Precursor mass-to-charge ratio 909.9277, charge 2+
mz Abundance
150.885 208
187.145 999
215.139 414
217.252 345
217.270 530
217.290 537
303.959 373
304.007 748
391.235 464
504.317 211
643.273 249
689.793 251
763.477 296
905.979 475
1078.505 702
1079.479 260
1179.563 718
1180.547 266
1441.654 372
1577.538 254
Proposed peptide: TLYDFTGSDAEDLPFK, 90%
Mods: none | Monoisotopic mass: 1817.8360 Da | Explained intensity: 45% | Backbone bonds with an ion: 6 of 15 | Protein's organism: Danio rerio | Stretches of unproven order: T1-L2, D4-F5, G7-D12, P14-K16
Fragment ions: 187.145 (a2); 215.139 (b2); 391.235 (y3); 504.317 (y4); 1078.505 (y10); 1179.563 (y11); 1441.654 (y13)

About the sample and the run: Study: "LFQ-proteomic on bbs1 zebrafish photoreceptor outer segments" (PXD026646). Taxonomy: Danio rerio. Enzyme: trypsin. Fragment spectra were generated by HCD and measured on Q Exactive HF.